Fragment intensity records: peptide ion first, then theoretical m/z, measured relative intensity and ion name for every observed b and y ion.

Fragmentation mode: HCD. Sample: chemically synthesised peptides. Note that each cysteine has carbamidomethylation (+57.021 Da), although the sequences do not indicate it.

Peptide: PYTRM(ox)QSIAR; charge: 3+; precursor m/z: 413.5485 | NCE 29
175.119 (I=22) y1; 246.156 (I=6) y2; 259.640 (I=3) b4²⁺; 261.123 (I=9) b2; 359.240 (I=9) y3;
439.237 (I=6) y7²⁺; 446.272 (I=12) y4; 489.761 (I=59) y8²⁺; 571.293 (I=100) y9²⁺; 574.331 (I=6) y5;
721.366 (I=3) y6

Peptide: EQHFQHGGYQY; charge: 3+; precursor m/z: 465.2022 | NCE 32
182.081 (I=100) y1; 258.108 (I=6) b2; 395.167 (I=41) b3; 404.180 (I=9) b6²⁺; 432.691 (I=15) b7²⁺;
461.202 (I=44) b8²⁺; 542.236 (I=22) b4; 542.733 (I=21) b9²⁺; 670.294 (I=8) b5; 807.353 (I=5) b6;
864.375 (I=2) b7; 921.396 (I=12) b8; 1084.459 (I=3) b9

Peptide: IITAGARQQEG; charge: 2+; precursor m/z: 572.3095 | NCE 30
227.175 (I=31) b2; 328.223 (I=7) b3; 459.225 (I=6) y9²⁺; 617.300 (I=5) y5; 688.337 (I=7) y6;
745.359 (I=33) y7; 816.396 (I=25) y8; 917.444 (I=100) y9; 1030.528 (I=5) y10

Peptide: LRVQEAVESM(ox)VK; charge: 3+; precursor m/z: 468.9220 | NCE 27
147.113 (I=8) y1; 246.181 (I=5) y2; 249.163 (I=5) b4²⁺; 270.192 (I=6) b2; 313.685 (I=24) b5²⁺;
349.203 (I=17) b6²⁺; 354.683 (I=9) y6²⁺; 369.261 (I=4) b3; 393.217 (I=3) y3; 398.737 (I=3) b7²⁺;
463.259 (I=2) b8²⁺; 480.249 (I=37) y4; 497.319 (I=23) b4; 609.291 (I=100) y5; 626.362 (I=70) b5;
646.337 (I=3) y11²⁺; 697.399 (I=84) b6; 708.360 (I=56) y6; 779.397 (I=11) y7; 796.468 (I=12) b7;
908.439 (I=3) y8

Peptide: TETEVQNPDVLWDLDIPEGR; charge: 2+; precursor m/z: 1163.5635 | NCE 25
175.119 (I=1) y1; 231.098 (I=5) b2; 232.140 (I=6) y2; 332.145 (I=2) b3; 458.236 (I=100) y4;
461.188 (I=10) b4; 560.256 (I=12) b5; 571.320 (I=17) y5; 686.347 (I=12) y6; 688.315 (I=10) b6;
762.888 (I=1) y13²⁺; 799.431 (I=9) y7; 802.358 (I=19) b7; 883.939 (I=1) y15²⁺; 899.411 (I=1) b8;
914.458 (I=18) y8; 933.473 (I=2) y16²⁺; 997.995 (I=1) y17²⁺; 1014.437 (I=1) b9; 1048.518 (I=5) y18²⁺;
1100.537 (I=23) y9; 1113.506 (I=12) b10; 1213.621 (I=26) y10; 1226.590 (I=8) b11; 1312.690 (I=5) y11;
1412.669 (I=4) b12; 1427.717 (I=6) y12; 1524.769 (I=65) y13; 1638.812 (I=29) y14; 1755.807 (I=5) b15;
1766.871 (I=13) y15; 1865.939 (I=3) y16; 1868.891 (I=10) b16

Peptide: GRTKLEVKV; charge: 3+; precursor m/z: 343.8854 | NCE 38
118.086 (I=30) y1; 173.128 (I=3) y3²⁺; 214.130 (I=73) b2; 222.140 (I=3) b4²⁺; 246.181 (I=85) y2;
278.682 (I=22) b5²⁺; 315.178 (I=44) b3; 343.203 (I=10) b6²⁺; 345.250 (I=9) y3; 392.737 (I=2) b7²⁺;
443.272 (I=100) b4; 474.292 (I=3) y4; 556.357 (I=22) b5; 685.399 (I=66) b6; 784.468 (I=3) b7

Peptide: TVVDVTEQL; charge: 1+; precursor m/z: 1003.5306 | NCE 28
201.123 (I=41) b2; 260.160 (I=21) y2; 300.192 (I=14) b3; 415.219 (I=100) b4; 490.251 (I=15) y4;
514.287 (I=39) b5; 615.335 (I=20) b6; 744.377 (I=13) b7; 872.436 (I=12) b8

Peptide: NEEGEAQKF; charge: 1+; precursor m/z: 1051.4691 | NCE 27
244.093 (I=28) b2; 294.181 (I=32) y2; 422.240 (I=60) y3; 493.277 (I=100) y4; 559.199 (I=78) b5;
630.237 (I=88) b6; 679.341 (I=55) y6; 758.295 (I=83) b7; 808.384 (I=88) y7; 937.426 (I=34) y8

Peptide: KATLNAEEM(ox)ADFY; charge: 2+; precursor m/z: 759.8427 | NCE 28
182.081 (I=41) y1; 200.139 (I=7) b2; 301.187 (I=7) b3; 329.150 (I=74) y2; 414.271 (I=13) b4;
502.740 (I=36) b9²⁺; 528.314 (I=8) b5; 538.258 (I=11) b10²⁺; 595.772 (I=28) b11²⁺; 599.351 (I=20) b6;
669.306 (I=9) b12²⁺; 728.394 (I=32) b7; 857.436 (I=32) b8; 1004.472 (I=16) b9; 1075.509 (I=21) b10;
1190.536 (I=100) b11; 1337.604 (I=8) b12

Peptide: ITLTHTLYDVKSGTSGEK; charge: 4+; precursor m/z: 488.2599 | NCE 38
147.113 (I=21) y1; 167.092 (I=5) y3²⁺; 215.139 (I=38) b2; 276.155 (I=4) y2; 333.177 (I=14) y3;
334.192 (I=6) b6²⁺; 397.206 (I=14) y8²⁺; 420.209 (I=16) y4; 446.740 (I=11) y9²⁺; 504.254 (I=3) y10²⁺;
507.923 (I=1) y14³⁺; 521.257 (I=6) y5; 541.606 (I=1) y15³⁺; 566.330 (I=3) b5; 578.278 (I=21) y6;
585.786 (I=7) y11²⁺; 642.328 (I=3) y12²⁺; 665.310 (I=100) y7; 692.851 (I=6) y13²⁺; 761.381 (I=3) y14²⁺;
793.405 (I=26) y8; 811.905 (I=1) y15²⁺; 892.473 (I=9) y9; 1007.500 (I=6) y10; 1170.564 (I=7) y11;
1283.648 (I=3) y12

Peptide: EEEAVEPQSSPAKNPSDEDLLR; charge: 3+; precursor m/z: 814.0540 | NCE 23
259.092 (I=8) b2; 388.135 (I=5) b3; 401.287 (I=2) y3; 459.172 (I=6) b4; 472.738 (I=5) y8²⁺;
558.241 (I=7) b5; 593.807 (I=2) y10²⁺; 645.357 (I=2) y5; 677.852 (I=8) y12²⁺; 687.283 (I=5) b6;
721.368 (I=4) y13²⁺; 760.384 (I=2) y6; 764.884 (I=5) y14²⁺; 828.913 (I=2) y15²⁺; 847.416 (I=1) y7;
877.439 (I=100) y16²⁺; 941.961 (I=62) y17²⁺; 944.468 (I=8) y8; 991.495 (I=29) y18²⁺; 1027.013 (I=16) y19²⁺;
1058.511 (I=3) y9; 1091.535 (I=17) y20²⁺; 1354.696 (I=1) y12

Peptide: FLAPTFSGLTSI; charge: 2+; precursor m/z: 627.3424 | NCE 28
132.102 (I=37) y1; 219.134 (I=100) y2; 261.160 (I=90) b2; 320.182 (I=27) y3; 332.197 (I=32) b3;
677.366 (I=9) b6; 821.419 (I=26) b8; 922.488 (I=37) y9; 934.503 (I=18) b9; 993.525 (I=9) y10;
1035.551 (I=18) b10

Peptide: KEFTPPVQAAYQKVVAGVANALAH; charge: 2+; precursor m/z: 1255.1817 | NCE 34
156.077 (I=66) y1; 227.114 (I=33) y2; 258.145 (I=7) b2; 340.198 (I=19) y3; 405.213 (I=7) b3;
411.235 (I=20) y4; 506.261 (I=28) b4; 525.278 (I=14) y5; 596.315 (I=22) y6; 603.314 (I=9) b5;
695.383 (I=16) y7; 752.405 (I=19) y8; 794.430 (I=7) b14²⁺; 799.435 (I=13) b7; 823.442 (I=16) y9;
855.968 (I=5) y17²⁺; 922.510 (I=16) y10; 927.493 (I=11) b8; 998.531 (I=12) b9; 1002.555 (I=100) y20²⁺;
1021.579 (I=8) y11; 1053.079 (I=5) y21²⁺; 1069.568 (I=10) b10; 1085.586 (I=10) b21²⁺; 1142.128 (I=6) b22²⁺;
1149.674 (I=9) y12; 1177.647 (I=7) b23²⁺; 1232.631 (I=8) b11; 1360.690 (I=8) b12

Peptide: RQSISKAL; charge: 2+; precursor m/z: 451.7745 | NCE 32
132.102 (I=33) y1; 203.139 (I=35) y2; 331.234 (I=6) y3; 350.709 (I=7) b6²⁺; 386.227 (I=100) b7²⁺;
485.283 (I=45) b4; 572.315 (I=92) b5; 700.410 (I=74) b6; 771.447 (I=12) b7